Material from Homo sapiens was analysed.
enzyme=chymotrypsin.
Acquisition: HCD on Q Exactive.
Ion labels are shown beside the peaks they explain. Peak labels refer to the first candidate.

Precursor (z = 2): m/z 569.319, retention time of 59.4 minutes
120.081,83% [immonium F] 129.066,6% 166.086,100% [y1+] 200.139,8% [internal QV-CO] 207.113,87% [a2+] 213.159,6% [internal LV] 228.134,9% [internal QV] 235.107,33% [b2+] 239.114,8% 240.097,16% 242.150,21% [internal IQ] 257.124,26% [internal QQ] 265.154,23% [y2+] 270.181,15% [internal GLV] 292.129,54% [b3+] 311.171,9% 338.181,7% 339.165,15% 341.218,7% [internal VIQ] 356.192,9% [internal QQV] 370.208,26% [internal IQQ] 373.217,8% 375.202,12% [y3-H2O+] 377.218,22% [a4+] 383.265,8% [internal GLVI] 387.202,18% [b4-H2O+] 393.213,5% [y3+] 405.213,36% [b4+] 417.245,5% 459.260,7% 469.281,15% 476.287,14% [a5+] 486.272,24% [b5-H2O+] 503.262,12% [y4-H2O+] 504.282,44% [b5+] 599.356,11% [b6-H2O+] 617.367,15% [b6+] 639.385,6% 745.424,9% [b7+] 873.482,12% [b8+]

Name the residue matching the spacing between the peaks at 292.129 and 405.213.
A gap of 113.084 fits leucine or isoleucine (L/I), residue mass 113.084.

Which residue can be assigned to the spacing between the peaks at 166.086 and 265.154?
The separation is 99.068, consistent with valine (V) at residue mass 99.068.

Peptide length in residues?
Length: 10 residues.

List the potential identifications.
- SFGLVIQQVF - 99%

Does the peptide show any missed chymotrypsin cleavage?
n = 2; after F2 and L4.

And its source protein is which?
Putative ribosomal protein uL10-like (RPLP0P6, Q8NHW5), residues 184 to 193 (other genes whose proteins hold it: 1).